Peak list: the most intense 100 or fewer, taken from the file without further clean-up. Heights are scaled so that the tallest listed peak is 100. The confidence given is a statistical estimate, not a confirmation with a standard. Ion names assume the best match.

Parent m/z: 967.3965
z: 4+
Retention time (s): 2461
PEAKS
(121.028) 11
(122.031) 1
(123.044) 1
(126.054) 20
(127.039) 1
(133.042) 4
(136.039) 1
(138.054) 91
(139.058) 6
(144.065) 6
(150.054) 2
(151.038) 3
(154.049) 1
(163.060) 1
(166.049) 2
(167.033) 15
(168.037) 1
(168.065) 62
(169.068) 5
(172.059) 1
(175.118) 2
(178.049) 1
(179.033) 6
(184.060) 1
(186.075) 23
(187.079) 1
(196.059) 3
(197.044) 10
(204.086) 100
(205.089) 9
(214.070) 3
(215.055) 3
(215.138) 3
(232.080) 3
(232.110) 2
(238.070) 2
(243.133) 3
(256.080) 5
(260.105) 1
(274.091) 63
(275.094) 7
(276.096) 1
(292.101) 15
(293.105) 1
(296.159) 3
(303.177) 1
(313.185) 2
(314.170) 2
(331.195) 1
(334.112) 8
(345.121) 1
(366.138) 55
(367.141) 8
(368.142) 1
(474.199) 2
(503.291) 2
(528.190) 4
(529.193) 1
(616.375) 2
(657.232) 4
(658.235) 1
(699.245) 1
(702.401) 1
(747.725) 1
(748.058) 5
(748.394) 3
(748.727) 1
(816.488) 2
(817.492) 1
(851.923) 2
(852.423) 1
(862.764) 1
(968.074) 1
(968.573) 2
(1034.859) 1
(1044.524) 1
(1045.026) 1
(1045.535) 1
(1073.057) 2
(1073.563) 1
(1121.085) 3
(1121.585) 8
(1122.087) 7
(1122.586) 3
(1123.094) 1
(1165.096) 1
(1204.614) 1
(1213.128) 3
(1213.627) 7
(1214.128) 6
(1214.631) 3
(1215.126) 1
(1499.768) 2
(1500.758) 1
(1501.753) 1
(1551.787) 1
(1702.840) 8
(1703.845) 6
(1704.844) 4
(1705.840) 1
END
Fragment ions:
  204.086 HexNAc
  138.054 HexNAc fragment
  274.091 NeuAc-H2O
  168.065 HexNAc-2H2O
  366.138 HexHexNAc
  186.075 HexNAc-H2O
  292.101 NeuAc
  205.089 HexNAc iso1
  1702.840 Y1
  367.141 HexHexNAc iso1
  275.094 NeuAc-H2O iso1
  1703.845 Y1 iso1
  139.058 HexNAc fragment iso1
  144.065 HexNAc fragment
  169.068 HexNAc-2H2O iso1
  133.042 a1
  528.190 Hex2HexNAc
  1704.844 Y1 iso2
  657.232 HexHexNAcNeuAc
  215.138 internal-LT
  616.375 y5
  503.291 y4
  816.488 y7
  1499.768 Y0
  851.923 Y1++
  175.118 y1
  232.110 a2
  187.079 HexNAc-H2O iso1
  293.105 NeuAc iso1
  852.423 Y1++ iso1
  368.142 HexHexNAc iso2
  303.177 y2
  276.096 NeuAc-H2O iso2
  260.105 b2
  658.235 HexHexNAcNeuAc iso1
  1705.840 Y1 iso3
  817.492 y7 iso1
  529.193 Hex2HexNAc iso1
Possible sequences:
1. C[+57.0215]VYNFSILTVQR, glycosylated (about 2367 Da of glycan, composition uncertain)	0.90

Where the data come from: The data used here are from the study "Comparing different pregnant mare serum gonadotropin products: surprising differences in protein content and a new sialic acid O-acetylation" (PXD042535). Biological source: Equus caballus. Enzyme used for proteolysis: trypsin. Measurements were performed with Q Exactive as the instrument.